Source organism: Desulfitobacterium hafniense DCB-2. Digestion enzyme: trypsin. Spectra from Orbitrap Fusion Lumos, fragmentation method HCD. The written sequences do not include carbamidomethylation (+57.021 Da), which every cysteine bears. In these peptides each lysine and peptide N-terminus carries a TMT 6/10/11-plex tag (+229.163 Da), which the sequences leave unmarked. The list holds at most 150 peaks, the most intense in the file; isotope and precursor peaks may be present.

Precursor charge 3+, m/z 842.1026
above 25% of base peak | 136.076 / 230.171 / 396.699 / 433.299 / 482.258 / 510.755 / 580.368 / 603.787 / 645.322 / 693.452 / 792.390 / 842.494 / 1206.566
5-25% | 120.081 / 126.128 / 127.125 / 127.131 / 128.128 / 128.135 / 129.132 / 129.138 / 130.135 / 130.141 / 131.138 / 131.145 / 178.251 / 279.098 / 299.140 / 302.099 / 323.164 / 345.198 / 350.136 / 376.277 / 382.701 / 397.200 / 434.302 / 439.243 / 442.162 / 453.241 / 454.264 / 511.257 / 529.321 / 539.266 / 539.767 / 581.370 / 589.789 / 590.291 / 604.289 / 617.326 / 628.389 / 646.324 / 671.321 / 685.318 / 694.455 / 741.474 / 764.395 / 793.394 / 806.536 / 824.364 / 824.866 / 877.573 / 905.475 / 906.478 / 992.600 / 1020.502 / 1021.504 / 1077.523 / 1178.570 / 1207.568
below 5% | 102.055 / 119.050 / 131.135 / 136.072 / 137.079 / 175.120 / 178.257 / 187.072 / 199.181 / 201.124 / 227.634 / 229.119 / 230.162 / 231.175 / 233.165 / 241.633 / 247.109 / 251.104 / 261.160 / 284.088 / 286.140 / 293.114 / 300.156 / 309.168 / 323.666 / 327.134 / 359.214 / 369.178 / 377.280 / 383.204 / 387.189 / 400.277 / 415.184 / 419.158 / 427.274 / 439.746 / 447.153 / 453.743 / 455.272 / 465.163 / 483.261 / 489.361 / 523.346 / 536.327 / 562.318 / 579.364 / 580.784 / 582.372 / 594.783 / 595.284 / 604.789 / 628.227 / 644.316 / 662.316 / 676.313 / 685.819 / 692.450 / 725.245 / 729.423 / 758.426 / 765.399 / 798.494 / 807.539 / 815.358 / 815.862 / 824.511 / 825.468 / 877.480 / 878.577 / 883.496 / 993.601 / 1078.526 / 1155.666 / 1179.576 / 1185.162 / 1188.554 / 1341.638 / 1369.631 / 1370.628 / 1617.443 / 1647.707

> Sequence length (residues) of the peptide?
Residues: 17.

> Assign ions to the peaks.
580.368: y3
433.299: y2
136.076: imm. Y
603.787: b8^2
482.258: b2
792.390: b4
645.322: b3
693.452: y4
1206.566: b8
396.699: b4^2
230.171: whole tag
510.755: b6^2
1020.502: b6
323.164: b3^2
131.138: reporter ion
905.475: b5
129.132: reporter ion
604.289: b8^2+i
130.135: reporter ion
130.141: reporter ion
376.277: y1
128.128: reporter ion
120.081: imm. F
539.266: b7^2
131.145: reporter ion
581.370: y3+i
806.536: y5
126.128: reporter ion
127.131: reporter ion
345.198: b1
129.138: reporter ion
128.135: reporter ion
539.767: b7^2+i
127.125: reporter ion
1077.523: b7
617.326: a3
824.364: b11^2
1207.568: b8+i
299.140: YY-CO internal
824.866: b11^2+i
454.264: a2
694.455: y4+i
1021.504: b6+i
793.394: b4+i
764.395: a4
302.099: DGE internal
442.162: YYD internal
453.241: b5^2
1178.570: a8
279.098: YD internal
350.136: GEY internal
685.318: b9^2
511.257: b6^2+i
646.324: b3+i
992.600: y7
906.478: b5+i
434.302: y2+i
397.200: b4^2+i
877.573: y6
877.480: a5
1369.631: b9
594.783: b8-H2O^2
483.261: b2+i
685.819: b9^2+i
233.165: FI-CO internal
878.577: y6+i
327.134: YY internal
293.114: EY internal
187.072: GE internal
465.163: DGEY internal
300.156: DAL internal
323.666: b3^2+i
676.313: b9-H2O^2
137.079: imm. Y+i
993.601: y7+i
807.539: y5+i
102.055: imm. E
251.104: YD-CO internal
595.284: b8-H2O^2+i
1370.628: b9+i
1341.638: a9
261.160: FI internal
1078.526: b7+i
1188.554: b8-H2O
815.862: b11-H2O^2+i
815.358: b11-H2O^2
284.088: DGE-H2O internal
415.184: IDGE internal
377.280: y1+i
1155.666: y8
604.789: b8^2+2i
286.140: IDG internal
453.743: b5^2+i
1179.576: a8+i
201.124: ID-CO internal
229.119: ID internal
241.633: b2^2
765.399: a4+i
231.175: whole tag+i
582.372: y3+2i
131.135: reporter ion

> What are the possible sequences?
DHYFIDGEYYDALLFGK
Confidence: 99%

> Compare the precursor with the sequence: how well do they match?
Theory gives m/z 842.0982; the error is then +5.2 ppm.

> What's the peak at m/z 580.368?
m/z 580.368 corresponds to y3, i.e. the last 3 residues (FGK), charge 1+.

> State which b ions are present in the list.
b1, b2, b3, b4, b5, b6, b7, b8, b9 and b11.